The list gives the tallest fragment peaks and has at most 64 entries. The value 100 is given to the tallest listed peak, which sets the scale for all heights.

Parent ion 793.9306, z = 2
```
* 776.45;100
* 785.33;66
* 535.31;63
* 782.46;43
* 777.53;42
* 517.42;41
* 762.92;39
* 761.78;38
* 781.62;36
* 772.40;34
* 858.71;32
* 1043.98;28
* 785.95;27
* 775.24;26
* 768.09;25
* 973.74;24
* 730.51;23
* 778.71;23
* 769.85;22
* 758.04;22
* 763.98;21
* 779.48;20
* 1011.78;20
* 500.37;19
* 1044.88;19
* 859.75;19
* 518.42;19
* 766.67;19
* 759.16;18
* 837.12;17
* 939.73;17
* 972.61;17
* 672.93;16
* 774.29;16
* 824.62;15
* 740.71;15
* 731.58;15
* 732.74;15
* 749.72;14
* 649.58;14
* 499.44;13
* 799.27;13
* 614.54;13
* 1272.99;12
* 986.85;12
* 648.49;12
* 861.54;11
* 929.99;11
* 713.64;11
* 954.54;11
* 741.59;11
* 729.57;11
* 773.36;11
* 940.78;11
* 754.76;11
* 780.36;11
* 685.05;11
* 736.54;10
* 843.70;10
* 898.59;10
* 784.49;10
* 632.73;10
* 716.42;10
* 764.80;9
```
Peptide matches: {"ATAANDGKPLPLYQK": "98%"}
Chemical formula: C71H115N19O22
Error: +0.2 ppm
Share of listed intensity explained: 20%
Backbone bonds with an ion: 6 of 14
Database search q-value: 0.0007
Fragment ions: 648.49: y5, 761.78: y6, 858.71: y7, 986.85: y8, 1043.98: y9, 1272.99: y11, 729.57: b8, 939.73: b10, 785.33: prec-H2O++, 859.75: y7 isotope, 940.78: b10 isotope, 1044.88: y9 isotope

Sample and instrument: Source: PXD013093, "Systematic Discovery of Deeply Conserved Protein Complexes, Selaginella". Source organism: Selaginella moellendorffii. Conditions of this sample: run type: fraction series; material: green tissue; extract: native protein extract, size exclusion chromatography; fraction: SEC fraction 26. Protease for the digest: trypsin. Acquired on Orbitrap Fusion Lumos. Low-resolution MS/MS; allow 0.5 m/z on fragment masses.